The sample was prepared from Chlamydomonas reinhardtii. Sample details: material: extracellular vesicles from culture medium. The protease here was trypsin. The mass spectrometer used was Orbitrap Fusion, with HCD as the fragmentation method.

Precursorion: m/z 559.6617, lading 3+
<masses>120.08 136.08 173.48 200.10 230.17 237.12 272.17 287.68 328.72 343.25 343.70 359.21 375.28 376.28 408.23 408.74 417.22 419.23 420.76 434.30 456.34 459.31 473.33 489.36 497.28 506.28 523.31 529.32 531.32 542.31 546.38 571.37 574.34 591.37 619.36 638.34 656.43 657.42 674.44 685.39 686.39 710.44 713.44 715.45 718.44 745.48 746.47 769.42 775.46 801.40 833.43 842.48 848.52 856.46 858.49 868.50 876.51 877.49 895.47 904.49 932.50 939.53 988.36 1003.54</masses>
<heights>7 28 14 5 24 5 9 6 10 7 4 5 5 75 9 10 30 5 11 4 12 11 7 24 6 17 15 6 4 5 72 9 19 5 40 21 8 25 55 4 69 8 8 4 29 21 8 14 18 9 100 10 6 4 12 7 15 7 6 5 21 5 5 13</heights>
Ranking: {"(+229.16)-LIDDM(+15.99)VAQGLK(+229.16)": "confident, 99%"}
Theoretical neutral mass: 1675.9584 Da
Mass error: +2.9 ppm
Explained intensity: 53%
Species: Chlamydomonas reinhardtii
Observed mass: 1675.963 Da
Fragment ions:
- b5, 833.43
- y1, 376.28
- y3, 546.38
- b4, 686.39
- y4, 674.44
- y4-NH3, 657.42
- tag ion, 230.17
- y2, 489.36
- y5, 745.48
- b6, 932.50
- b7, 1003.54
- b2, 456.34
- b3, 571.37
- y4-H2O, 656.43
- b6-CH4SO, 868.50
- b1, 343.25
- b7-CH4SO, 939.53
- internal AQ, 200.10